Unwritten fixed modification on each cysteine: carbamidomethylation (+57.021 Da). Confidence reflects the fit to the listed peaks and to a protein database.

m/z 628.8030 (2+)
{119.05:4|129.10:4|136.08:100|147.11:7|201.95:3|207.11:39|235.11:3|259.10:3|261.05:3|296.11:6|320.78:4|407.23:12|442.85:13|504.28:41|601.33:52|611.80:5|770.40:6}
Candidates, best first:
1. AYSGNYPPPYK (0.99)
Share of listed intensity explained: 86%
Observed mass: 1255.591 Da
Explained peaks: 136.08 Imm-Y, 601.33 y5, 504.28 y4, 207.11 a2, 407.23 y3, 147.11 y1, 129.10 y1-H2O, 235.11 b2, 259.10 int(SGN)

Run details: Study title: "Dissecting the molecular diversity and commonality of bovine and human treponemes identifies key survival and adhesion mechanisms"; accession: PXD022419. Recorded for this sample: material: cell pellet. Enzymatic digestion was performed using trypsin. These spectra were measured on Q Exactive.